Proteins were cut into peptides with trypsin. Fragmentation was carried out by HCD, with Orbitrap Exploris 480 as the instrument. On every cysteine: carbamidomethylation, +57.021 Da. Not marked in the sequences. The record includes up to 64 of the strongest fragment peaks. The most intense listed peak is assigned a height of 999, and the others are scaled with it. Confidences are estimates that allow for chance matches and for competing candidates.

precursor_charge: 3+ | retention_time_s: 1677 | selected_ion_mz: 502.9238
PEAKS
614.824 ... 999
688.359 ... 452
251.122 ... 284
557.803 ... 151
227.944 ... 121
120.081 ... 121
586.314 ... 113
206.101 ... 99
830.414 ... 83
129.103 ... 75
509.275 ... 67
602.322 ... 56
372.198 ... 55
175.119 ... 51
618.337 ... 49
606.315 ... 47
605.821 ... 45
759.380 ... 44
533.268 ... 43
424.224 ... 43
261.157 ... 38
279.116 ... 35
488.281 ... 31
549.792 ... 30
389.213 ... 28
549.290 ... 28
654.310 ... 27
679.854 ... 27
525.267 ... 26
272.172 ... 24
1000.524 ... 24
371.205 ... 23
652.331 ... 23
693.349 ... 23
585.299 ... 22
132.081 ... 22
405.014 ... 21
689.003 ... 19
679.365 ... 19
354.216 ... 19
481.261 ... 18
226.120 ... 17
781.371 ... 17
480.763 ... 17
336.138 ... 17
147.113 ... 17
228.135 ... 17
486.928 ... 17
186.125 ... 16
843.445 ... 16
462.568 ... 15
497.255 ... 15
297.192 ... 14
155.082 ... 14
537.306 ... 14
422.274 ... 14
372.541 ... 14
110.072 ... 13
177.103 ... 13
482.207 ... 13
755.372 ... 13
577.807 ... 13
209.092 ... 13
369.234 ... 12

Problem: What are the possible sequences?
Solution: MFGGPGIASRPSSSR
Confidence in the match: 0.99
Next best: none

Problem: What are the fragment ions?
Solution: 175.119: y1; 533.268: y5; 424.224: y8(2+); 480.763: y9(2+); 509.275: y10(2+); 557.803: y11(2+); 586.314: y12(2+); 614.824: y13(2+); 688.359: y14(2+); 279.116: b2; 336.138: b3; 759.380: y7-NH3; 830.414: y8-NH3; 1000.524: y10-NH3; 549.290: y11-NH3(2+); 605.821: y13-H2O(2+); 606.315: y13-NH3(2+); 251.122: a2; 155.082: int(GP); 120.081: Imm-F; 481.261: y9(2+) isotope; 549.792: y11-NH3(2+) isotope

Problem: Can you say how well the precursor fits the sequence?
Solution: With a calculated m/z of 502.9209, the error comes to +5.7 ppm.